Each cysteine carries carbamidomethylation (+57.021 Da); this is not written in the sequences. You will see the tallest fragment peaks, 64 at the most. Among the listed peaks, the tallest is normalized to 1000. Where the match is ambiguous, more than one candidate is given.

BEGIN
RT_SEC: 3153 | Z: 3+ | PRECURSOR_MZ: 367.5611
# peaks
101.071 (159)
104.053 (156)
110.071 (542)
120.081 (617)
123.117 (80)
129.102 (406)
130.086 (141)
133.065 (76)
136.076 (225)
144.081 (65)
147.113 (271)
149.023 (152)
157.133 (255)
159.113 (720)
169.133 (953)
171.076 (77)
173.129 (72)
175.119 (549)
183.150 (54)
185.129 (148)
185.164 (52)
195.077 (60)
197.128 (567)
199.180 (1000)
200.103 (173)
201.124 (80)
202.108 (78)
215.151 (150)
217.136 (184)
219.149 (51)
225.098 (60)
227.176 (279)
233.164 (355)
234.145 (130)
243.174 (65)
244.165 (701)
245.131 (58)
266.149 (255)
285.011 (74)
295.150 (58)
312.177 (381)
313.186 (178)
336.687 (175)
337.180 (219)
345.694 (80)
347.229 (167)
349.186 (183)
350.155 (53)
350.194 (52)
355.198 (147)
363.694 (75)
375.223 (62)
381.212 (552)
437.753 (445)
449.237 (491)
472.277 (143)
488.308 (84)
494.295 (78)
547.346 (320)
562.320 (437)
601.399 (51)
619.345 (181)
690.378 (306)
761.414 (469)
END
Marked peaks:
ion	m/z
Imm-Q	101.071
Imm-H	110.071
y1	175.119
a2	199.180
b2	227.176
y2-17	295.150
y2	312.177
internal-LAQ	313.186
y5-17^2	337.180
y5^2	345.694
y6^2	381.212
y7^2	437.753
y3	449.237
y8^2	494.295
y4	562.320
y5	690.378
y6	761.414
Candidate: LLLAQLHHR
Reliability: 99%
Could also be: none
Matched intensity: 40%
Backbone bonds with an ion: 8 of 8
Residues the ladder does not order: none

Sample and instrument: The sample derives from Homo sapiens. Sample details: material: ejaculated spermatozoa. Proteins were cut into peptides with trypsin. Fragmentation type: HCD.